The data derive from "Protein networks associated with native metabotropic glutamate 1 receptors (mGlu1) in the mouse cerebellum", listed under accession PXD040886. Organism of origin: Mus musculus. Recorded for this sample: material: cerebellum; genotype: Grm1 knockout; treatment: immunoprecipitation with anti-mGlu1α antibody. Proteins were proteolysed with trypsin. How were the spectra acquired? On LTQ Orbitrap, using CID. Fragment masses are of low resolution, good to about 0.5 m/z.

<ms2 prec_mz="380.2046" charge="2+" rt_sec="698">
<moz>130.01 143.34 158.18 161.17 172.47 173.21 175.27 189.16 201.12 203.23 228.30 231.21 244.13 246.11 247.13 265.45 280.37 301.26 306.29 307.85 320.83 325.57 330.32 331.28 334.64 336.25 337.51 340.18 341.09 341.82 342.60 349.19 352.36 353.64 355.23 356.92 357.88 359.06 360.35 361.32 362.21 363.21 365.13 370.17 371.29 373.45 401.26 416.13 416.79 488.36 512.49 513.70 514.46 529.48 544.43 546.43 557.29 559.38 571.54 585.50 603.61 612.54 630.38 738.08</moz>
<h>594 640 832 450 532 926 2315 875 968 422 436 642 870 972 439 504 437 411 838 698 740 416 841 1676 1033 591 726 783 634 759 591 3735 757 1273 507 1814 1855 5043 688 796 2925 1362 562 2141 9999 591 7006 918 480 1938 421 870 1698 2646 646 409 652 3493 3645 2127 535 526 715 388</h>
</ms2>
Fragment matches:
| m/z | ion |
|---|---|
| 175.27 | y1 +R |
| 246.11 | y2 +A |
| 359.06 | y3 +L |
| 488.36 | y4 +E |
| 559.38 | y5 +A |
| 630.38 | y6 +A |
| 201.12 | b2 +EA |
| 401.26 | b4 +AE |
| 514.46 | b5 +L |
| 585.50 | b6 +A |
| 158.18 | y1-NH3 |
| 228.30 | y2-H2O |
| 173.21 | a2 |
| 244.13 | a3 |
| 371.29 | parent-H2O^2+ |
ID: EAAELAR [0.90]; or EAEALAR [0.05]
More than one sequence is compatible with the scan.
Mass error: +3.1 ppm; Matched intensity: 45%; Protein: Carnosine synthase 1 (Carns1, Q6ZPS2); Species: Mus musculus; Neutral mass: 758.395 Da; Stretches of unproven order: none